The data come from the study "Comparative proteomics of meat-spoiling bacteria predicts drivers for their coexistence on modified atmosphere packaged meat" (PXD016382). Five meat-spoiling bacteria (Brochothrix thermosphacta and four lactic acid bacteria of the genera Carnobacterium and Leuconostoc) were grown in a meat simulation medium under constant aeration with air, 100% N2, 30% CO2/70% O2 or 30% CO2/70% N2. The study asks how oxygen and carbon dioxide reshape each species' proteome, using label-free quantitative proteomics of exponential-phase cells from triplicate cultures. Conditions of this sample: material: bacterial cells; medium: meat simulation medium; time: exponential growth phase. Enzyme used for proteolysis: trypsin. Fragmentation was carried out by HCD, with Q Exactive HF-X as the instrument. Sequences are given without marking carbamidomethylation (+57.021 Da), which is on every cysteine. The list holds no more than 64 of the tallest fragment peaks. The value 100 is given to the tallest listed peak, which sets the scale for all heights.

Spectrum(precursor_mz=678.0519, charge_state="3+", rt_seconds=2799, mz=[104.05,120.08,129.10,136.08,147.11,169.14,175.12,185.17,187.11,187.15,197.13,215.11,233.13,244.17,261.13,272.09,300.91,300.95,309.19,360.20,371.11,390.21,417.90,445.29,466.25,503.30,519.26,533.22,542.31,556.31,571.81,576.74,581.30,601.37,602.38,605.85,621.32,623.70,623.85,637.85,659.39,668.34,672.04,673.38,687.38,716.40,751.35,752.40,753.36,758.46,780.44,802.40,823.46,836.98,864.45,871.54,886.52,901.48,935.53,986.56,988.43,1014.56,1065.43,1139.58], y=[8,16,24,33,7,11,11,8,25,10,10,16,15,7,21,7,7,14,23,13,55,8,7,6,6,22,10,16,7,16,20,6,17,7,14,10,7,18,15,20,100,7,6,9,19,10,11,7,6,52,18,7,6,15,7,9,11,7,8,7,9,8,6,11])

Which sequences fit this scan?
YPVIKDSKDDIVGVLNTR
Certainty: secure, 99%
Alternatives: none

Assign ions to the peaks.
imm(Y) 136.08, internal PV-CO 169.14, y1 175.12, internal PV 197.13, a2 233.13, b2 261.13, b3 360.20, y3 390.21, y4 503.30, b10^2 581.30, b5 601.37, y17^3 623.70, b11^2 637.85, y6 659.39, b12^2 687.38, b6 716.40, y7 758.46, y14^2 780.44, y15^2 836.98, y8 871.54, y16^2 886.52